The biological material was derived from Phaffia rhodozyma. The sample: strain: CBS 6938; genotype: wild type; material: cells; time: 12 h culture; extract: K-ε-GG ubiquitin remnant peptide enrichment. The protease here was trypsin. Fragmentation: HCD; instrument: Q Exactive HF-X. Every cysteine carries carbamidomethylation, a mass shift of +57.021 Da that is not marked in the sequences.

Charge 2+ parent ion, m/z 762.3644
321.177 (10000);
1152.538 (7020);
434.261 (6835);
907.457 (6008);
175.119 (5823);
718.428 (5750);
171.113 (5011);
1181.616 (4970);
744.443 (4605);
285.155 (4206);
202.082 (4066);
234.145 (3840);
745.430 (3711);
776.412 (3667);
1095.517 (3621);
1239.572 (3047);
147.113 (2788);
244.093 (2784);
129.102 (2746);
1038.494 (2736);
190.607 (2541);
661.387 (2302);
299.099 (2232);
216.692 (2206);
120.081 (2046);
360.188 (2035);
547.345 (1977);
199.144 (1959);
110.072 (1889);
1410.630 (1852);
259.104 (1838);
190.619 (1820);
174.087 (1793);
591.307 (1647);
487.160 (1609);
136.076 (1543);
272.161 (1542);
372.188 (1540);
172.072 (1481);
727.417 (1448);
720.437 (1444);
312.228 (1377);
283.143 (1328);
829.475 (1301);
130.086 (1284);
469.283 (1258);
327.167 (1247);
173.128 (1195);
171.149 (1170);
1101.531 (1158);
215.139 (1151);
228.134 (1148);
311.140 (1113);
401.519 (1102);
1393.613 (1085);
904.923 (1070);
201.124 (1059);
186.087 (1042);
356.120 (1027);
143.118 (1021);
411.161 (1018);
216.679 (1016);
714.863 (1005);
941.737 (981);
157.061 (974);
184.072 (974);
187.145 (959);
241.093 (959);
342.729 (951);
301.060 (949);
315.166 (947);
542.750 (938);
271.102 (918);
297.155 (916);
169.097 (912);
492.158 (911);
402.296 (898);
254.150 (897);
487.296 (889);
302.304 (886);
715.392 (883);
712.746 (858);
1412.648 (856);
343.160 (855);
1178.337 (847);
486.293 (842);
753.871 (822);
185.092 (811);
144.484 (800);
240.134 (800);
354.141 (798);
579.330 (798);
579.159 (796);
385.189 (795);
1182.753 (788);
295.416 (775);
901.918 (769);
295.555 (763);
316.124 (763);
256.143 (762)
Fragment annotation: 147.113 (y1), 234.145 (y2), 321.177 (y3), 434.261 (y4), 547.345 (y5), 661.387 (y6), 776.412 (y7), 907.457 (y8), 1038.494 (y9), 1095.517 (y10), 1152.538 (y11), 1239.572 (y12), 1410.630 (y14), 171.113 (b2), 285.155 (b3), 372.188 (b4), 129.102 (y1-18), 130.086 (y1-17), 1393.613 (y14-17), 143.118 (a2), 184.072 (SGG-18 internal), 202.082 (SGG internal), 241.093 (GNS-18 internal), 259.104 (GNS internal), 316.124 (GNSG internal), 343.160 (DNI internal), 492.158 (MMDN internal)
Best candidate: IGNSGGMMDNILSSK
ID confidence: high
Modified residues: none
Precursor error: +1.5 ppm